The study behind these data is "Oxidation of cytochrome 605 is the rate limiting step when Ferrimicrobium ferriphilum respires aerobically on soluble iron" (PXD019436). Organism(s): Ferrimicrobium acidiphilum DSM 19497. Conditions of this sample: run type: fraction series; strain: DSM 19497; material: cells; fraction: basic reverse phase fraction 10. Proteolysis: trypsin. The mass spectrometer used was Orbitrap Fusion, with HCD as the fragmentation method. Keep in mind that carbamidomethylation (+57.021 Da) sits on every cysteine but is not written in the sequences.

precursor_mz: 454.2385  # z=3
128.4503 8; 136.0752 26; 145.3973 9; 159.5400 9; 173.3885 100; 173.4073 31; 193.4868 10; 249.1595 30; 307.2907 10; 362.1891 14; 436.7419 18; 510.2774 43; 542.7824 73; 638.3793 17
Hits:
  YLPDSFKPTHR	0.90
Elemental formula: C63H93N17O17 | Calculated mass: 1359.6935 Da | Explained intensity: 55% | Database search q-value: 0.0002 | From protein: L,D-transpeptidase catalytic domain (FEAC_15050, A0A0D8FTX7) | Cleavage: one end was not made by the enzyme | Order not fixed by the main ion series: Y1-L2, P3-D4, S5-F6, P8-R11
Ion assignments: 510.2774 y4, 638.3793 y5, 436.7419 y7++, 542.7824 y9++, 362.1891 y9+++, 249.1595 a2, 136.0752 imm(Y)